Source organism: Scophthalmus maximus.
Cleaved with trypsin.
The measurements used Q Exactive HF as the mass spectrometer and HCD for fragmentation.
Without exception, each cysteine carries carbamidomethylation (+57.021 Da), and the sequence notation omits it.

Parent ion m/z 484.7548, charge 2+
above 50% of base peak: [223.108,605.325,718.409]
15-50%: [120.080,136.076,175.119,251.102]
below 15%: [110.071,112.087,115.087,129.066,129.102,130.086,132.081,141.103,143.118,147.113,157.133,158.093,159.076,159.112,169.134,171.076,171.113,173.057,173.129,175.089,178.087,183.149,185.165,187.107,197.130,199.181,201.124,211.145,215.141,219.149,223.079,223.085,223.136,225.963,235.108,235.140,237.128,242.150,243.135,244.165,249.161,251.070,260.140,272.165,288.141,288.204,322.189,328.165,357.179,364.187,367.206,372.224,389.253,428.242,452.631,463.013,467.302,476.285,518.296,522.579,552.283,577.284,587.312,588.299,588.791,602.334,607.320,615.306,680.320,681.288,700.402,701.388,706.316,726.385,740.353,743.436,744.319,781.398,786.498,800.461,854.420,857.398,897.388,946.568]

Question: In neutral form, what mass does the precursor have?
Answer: The neutral mass is 967.495 Da, from (m/z − 1.00728) × 2.

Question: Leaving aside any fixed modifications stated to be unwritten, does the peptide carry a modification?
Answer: The answer is no.

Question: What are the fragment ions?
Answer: 175.119 is y1 +R, 288.204 is y2 +L, 389.253 is y3 +T, 518.296 is y4 +E, 605.325 is y5 +S, 718.409 is y6 +L, 251.102 is b2 +SY, 364.187 is b3 +L, 158.093 is y1-NH3, 372.224 is y3-NH3, 587.312 is y5-H2O, 588.299 is y5-NH3, 700.402 is y6-H2O, 701.388 is y6-NH3, 223.108 is a2, 173.129 is internal LS-CO, 197.130 is internal TL-H2O, 201.124 is internal LS, 215.141 is internal TL, 112.087 is imm(R-NH3), 136.076 is imm(Y)

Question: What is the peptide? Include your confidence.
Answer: SYLSETLR (very high, 99%)

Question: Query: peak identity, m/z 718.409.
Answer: The signal at m/z 718.409 is annotated y6: the last 6 residues (LSETLR), charge 1+.

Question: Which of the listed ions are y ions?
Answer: y1, y2, y3, y4, y5 and y6.

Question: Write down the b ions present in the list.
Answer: b2 and b3.